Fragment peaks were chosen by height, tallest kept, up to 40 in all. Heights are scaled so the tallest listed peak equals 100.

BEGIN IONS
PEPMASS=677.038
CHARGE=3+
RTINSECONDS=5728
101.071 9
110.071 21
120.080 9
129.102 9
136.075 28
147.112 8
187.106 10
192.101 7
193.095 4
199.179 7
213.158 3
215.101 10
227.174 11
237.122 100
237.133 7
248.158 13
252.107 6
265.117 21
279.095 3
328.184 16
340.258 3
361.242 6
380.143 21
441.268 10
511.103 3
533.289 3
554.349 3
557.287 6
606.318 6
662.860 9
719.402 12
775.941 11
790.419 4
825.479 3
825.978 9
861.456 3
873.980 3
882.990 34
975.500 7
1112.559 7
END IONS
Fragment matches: [(237.122, "a2"), (882.990, "y17(2+)"), (136.075, "immonium Y"), (110.071, "immonium H"), (380.143, "b3"), (265.117, "b2"), (328.184, "internal DVL"), (248.158, "y2"), (719.402, "y14(2+)"), (775.941, "y15(2+)"), (227.174, "internal LL"), (215.101, "internal DV"), (187.106, "internal DV-28"), (441.268, "internal DVLL"), (129.102, "y1-18"), (662.860, "y13(2+)"), (147.112, "y1"), (199.179, "internal LL-28"), (1112.559, "y11"), (237.133, "internal VH"), (975.500, "y10"), (361.242, "y3"), (252.107, "internal HN"), (606.318, "y12(2+)"), (790.419, "y8"), (873.980, "y17-18(2+)"), (533.289, "y5"), (861.456, "y9"), (340.258, "internal LLL"), (213.158, "internal VL"), (825.479, "y16(2+)"), (279.095, "internal YD")]
Sequence: TYDVLLLVHNAGTVGDITK
Posterior probability: 99%
Other candidates: none found
PTMs: none
Chemical formula: C91H149N23O29
Theoretical neutral mass: 2028.0892 Da
Share of listed intensity explained: 89%
Protein: Bm9712 (Bm9712, A0A0J9XSY9)
Organism: Brugia malayi
Measured neutral mass: 2028.092 Da
Order not shown by the fragments: T1-Y2, G12-V14, G15-D16

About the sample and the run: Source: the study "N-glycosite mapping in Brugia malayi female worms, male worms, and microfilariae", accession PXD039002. The biological material was derived from Brugia malayi. Proteins were proteolysed with trypsin. Acquisition details: instrument Q Exactive, fragmentation HCD.